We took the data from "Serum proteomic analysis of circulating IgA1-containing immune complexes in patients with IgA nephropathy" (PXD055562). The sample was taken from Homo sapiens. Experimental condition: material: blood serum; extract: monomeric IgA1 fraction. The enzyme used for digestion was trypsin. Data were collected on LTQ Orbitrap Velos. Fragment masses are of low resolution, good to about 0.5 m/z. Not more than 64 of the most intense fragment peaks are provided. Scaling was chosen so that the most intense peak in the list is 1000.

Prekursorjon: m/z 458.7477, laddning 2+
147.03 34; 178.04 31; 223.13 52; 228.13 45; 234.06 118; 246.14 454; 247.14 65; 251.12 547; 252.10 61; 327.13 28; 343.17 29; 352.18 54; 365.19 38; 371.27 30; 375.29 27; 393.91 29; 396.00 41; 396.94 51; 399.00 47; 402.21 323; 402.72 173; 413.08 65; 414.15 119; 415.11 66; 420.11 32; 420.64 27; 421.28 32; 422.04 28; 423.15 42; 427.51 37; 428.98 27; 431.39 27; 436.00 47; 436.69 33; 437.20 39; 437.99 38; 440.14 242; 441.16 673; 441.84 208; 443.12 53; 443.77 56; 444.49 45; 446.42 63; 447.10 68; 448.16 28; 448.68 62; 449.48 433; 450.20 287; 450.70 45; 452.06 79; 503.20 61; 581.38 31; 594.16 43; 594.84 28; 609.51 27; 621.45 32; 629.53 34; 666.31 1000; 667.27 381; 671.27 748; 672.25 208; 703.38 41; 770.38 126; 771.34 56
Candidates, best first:
1. LHYQEVK - confident, 99%
Calculated mass: 915.4814 Da | Precursor mass error: -0.6 ppm | Explained intensity: 58% | Cleavages seen: 6 of 6 | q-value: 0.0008 | Measured neutral mass: 915.481 Da | Order taken from the database: none
Fragment matches:
y1: 147.03
a2: 223.13
y2-H2O: 228.13
b2-NH3: 234.06
y2: 246.14
b2: 251.12
y3: 375.29
y6++: 402.21
b3: 414.15
precursor-H2O++: 449.48
y4: 503.20
y5: 666.31
y5 isotope: 667.27
b5: 671.27
b5 isotope: 672.25
b6: 770.38
b6 isotope: 771.34